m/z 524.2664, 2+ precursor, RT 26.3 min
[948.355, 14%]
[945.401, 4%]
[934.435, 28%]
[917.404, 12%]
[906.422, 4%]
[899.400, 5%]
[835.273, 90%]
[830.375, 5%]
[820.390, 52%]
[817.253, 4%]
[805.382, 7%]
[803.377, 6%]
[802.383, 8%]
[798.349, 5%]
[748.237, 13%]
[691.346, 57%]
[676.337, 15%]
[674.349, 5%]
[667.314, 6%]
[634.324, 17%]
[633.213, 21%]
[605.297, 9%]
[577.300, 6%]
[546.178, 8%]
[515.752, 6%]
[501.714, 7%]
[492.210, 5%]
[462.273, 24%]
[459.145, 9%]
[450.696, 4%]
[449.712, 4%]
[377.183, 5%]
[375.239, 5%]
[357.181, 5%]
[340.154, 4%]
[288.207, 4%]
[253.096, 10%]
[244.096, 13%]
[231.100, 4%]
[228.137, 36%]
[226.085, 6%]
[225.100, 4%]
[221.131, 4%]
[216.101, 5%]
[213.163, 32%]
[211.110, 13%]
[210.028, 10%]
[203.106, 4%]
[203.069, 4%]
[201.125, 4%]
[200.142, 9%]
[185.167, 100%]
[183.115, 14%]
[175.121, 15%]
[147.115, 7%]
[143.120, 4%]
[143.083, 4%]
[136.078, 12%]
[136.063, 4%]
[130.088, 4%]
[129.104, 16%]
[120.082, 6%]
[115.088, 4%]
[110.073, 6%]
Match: INEGGDSSIR
P(correct): 0.99
Modified residues: none | Elemental formula: C41H70N14O18 | Calculated monoisotopic mass: 1046.4993 Da | Precursor error: +18.1 ppm | Matched intensity: 38% | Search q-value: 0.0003 | Neutral mass: 1046.518 Da | Stretches of unproven order: none
Marked peaks: 175.12 is y1; 200.14 is a2; 211.11 is b2-NH3; 226.09 is internal EGG-H2O; 228.14 is b2; 244.10 is internal EGG; 288.21 is y2; 340.15 is b3-NH3; 357.18 is b3; 375.24 is y3; 462.27 is y4; 515.75 is precursor-NH3²⁺; 577.30 is y5; 634.32 is y6; 691.35 is y7; 802.38 is y8-H2O; 820.39 is y8; 917.40 is y9-NH3; 934.44 is y9

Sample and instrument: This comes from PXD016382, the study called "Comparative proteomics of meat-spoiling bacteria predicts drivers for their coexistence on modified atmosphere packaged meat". Sample details: material: bacterial cells; medium: meat simulation medium; time: exponential growth phase. Protein cleavage by trypsin. The mass spectrometer used was Q Exactive HF-X, with HCD as the fragmentation method.